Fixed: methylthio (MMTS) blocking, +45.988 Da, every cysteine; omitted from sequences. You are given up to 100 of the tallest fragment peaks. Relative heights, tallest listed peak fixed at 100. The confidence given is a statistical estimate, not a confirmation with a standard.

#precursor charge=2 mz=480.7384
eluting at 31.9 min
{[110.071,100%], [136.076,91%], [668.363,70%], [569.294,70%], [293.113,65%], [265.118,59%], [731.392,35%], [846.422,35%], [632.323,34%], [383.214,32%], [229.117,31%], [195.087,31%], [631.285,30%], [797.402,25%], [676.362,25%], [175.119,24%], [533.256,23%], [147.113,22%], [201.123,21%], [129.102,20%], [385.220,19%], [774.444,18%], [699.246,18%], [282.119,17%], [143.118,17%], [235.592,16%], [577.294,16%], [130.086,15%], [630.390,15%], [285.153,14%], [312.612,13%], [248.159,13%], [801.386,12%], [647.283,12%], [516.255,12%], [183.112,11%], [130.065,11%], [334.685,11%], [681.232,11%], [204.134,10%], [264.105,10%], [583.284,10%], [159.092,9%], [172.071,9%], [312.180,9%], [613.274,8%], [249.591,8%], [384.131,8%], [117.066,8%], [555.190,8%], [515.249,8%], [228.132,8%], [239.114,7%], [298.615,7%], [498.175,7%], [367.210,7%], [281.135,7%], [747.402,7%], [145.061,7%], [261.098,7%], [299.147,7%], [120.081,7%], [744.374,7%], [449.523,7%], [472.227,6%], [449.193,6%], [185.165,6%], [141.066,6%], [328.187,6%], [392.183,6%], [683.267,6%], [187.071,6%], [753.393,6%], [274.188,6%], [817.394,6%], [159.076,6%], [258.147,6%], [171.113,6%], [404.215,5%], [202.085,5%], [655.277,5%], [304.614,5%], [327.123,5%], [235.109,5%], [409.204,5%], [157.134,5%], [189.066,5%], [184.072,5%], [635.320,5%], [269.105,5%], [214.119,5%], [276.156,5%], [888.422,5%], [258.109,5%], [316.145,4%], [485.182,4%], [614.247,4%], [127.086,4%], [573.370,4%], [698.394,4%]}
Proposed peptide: YEVWAHR, 99%
Molecular formula: C45H61N13O11 | Calculated mass: 959.4613 Da | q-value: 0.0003 | Protein: Alpha-mannosidase 2C1 (Man2c1, P21139) | Location: 848-854 | Species: Rattus norvegicus | Measured neutral mass: 959.462 Da | Stretches of unproven order: none
Peaks accounted for:
imm(H): 110.07
imm(Y): 136.08
imm(W): 159.09
y1: 175.12
EV-CO internal: 201.12
EV internal: 229.12
a2: 265.12
y4^2: 285.15
b2: 293.11
y2: 312.18
y5^2: 334.69
y3: 383.21
b3: 392.18
p-NH3^2: 472.23
y4: 569.29
b5-H2O: 631.29
y5: 668.36
y6: 797.40

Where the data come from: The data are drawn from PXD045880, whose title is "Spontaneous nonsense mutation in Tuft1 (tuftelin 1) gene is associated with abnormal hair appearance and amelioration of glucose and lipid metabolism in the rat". Source species: Rattus norvegicus. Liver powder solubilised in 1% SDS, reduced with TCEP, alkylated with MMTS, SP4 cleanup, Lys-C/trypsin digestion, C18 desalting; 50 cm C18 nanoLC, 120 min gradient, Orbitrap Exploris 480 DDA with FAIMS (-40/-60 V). Sample conditions: strain: BXH6 recombinant inbred; material: liver; genotype: Tuft1 nonsense mutant. The proteins were cleaved with trypsin. Spectra were recorded on Orbitrap Exploris 480 using HCD fragmentation.